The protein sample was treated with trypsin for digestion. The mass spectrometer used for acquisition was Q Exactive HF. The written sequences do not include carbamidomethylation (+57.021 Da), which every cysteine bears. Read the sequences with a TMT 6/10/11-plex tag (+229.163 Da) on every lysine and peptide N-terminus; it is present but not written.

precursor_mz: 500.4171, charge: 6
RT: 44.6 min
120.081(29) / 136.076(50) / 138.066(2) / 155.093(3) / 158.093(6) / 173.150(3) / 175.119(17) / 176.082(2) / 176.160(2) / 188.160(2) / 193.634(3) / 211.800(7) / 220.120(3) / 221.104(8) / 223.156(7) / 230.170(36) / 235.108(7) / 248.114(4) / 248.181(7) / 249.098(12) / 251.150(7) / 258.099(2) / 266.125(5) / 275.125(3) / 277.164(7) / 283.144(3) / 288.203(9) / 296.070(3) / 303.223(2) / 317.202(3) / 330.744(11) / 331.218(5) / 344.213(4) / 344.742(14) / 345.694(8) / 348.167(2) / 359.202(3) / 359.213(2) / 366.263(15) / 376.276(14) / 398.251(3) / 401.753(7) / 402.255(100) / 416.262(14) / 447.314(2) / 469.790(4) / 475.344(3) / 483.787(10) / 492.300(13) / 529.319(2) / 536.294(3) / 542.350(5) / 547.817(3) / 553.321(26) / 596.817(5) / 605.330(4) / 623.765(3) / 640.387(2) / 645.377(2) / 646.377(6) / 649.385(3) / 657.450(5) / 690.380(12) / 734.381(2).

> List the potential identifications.
TKDYQDFQHLDNDNDHHQLR - confident, 99%

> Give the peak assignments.
  402.255 b3++
  136.076 imm Y
  230.170 intact tag
  120.081 imm F
  553.321 y4
  175.119 y1
  416.262 y3
  344.742 b2++
  690.380 y5
  483.787 b4++
  288.203 y2
  345.694 y5++
  251.150 internal-HL
  277.164 y4++
  223.156 internal-HL-CO
  158.093 y1-NH3
  266.125 internal-QH
  331.218 b1
  596.817 b6-NH3++
  605.330 b6++
  536.294 y4-NH3
  623.765 y10-NH3++
  275.125 internal-HH
  398.251 y3-H2O
  547.817 b5++
  734.381 b8-NH3++
  303.223 a1

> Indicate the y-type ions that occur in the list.
y1, y2, y3, y4 and y5.

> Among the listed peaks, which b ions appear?
b1, b2, b3, b4, b5 and b6.

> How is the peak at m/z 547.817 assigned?
Ion b5++ is the peak at m/z 547.817: the first 5 residues (TKDYQ), charge 2+.